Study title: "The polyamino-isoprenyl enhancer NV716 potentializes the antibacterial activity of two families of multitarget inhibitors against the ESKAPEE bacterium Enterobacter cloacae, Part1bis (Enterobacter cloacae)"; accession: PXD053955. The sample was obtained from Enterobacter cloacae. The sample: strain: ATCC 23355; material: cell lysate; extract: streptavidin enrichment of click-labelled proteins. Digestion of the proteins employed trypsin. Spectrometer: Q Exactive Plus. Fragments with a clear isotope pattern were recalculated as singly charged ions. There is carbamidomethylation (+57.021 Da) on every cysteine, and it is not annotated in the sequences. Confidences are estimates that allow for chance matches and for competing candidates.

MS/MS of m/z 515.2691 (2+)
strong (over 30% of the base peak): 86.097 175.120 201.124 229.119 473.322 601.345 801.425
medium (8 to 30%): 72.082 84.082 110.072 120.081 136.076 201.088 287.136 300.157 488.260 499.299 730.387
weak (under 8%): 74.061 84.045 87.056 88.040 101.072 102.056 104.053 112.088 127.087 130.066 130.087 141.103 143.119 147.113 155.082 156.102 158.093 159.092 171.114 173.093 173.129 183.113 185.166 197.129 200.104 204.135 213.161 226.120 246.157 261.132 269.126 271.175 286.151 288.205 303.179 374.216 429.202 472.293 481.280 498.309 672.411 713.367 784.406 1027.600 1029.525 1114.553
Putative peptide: DIAELNAQR
How sure: secure
Calculated mass: 1028.5251 Da | Intensity explained: 66% | Cleavages seen: 7 of 8 | Order not shown by the fragments: D1-I2
Labelled peaks: 84.045 (immonium E-H2O), 86.097 (immonium L/I), 87.056 (immonium N), 88.040 (a1), 101.072 (immonium Q), 102.056 (immonium E), 112.088 (immonium R-NH3), 158.093 (y1-NH3), 173.093 (internal AE-CO), 175.120 (y1), 200.104 (internal AQ), 201.088 (internal AE), 201.124 (a2), 229.119 (b2), 286.151 (y2-NH3), 300.157 (b3), 303.179 (y2), 374.216 (y3), 429.202 (b4), 488.260 (y4), 601.345 (y5), 713.367 (y6-NH3), 730.387 (y6), 801.425 (y7)